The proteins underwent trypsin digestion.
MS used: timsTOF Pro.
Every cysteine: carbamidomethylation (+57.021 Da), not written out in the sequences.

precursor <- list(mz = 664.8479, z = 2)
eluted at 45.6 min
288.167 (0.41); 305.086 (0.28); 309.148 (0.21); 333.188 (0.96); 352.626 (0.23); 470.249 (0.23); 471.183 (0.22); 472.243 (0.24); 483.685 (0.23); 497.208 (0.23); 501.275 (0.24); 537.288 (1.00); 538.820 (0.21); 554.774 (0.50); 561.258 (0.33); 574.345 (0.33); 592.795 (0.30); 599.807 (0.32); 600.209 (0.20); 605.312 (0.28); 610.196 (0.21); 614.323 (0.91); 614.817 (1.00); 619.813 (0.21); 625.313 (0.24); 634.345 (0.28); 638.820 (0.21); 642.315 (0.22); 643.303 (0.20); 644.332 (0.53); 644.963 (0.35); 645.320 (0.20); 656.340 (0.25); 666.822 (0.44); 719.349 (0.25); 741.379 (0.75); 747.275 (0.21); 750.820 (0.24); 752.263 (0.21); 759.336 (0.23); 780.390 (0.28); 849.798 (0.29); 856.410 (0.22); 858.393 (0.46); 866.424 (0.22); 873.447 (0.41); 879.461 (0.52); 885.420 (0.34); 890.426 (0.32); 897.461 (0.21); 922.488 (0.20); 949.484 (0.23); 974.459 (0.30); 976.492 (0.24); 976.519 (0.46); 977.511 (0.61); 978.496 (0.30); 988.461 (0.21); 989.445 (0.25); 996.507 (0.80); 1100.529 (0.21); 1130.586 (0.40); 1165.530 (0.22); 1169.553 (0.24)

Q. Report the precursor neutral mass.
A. 1327.681 Da [(m/z − 1.00728) × 2].

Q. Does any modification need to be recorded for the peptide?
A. No, nothing to report.

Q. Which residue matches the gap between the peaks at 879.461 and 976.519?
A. With a residue mass of 97.053, proline (P) matches the gap of 97.058.

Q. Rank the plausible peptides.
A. TPGPPFGTQIWK (firm, 99%)

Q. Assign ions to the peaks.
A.
333.188,y2
537.288,y9^2
605.312,y11-18^2
614.323,y11^2
644.332,internal PFGTQI
656.340,parent-17^2
879.461,y7
976.519,y8
978.496,b10-18
996.507,b10
1130.586,y10

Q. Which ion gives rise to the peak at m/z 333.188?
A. The annotation at m/z 333.188 is y2, which stands for the last 2 residues (WK), charge 1+.

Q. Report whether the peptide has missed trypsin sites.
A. No, none.

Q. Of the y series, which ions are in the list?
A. y2, y7, y8, y9, y10 and y11.

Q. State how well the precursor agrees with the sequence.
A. The theoretical m/z is 664.8535, which gives an error of -8.4 ppm.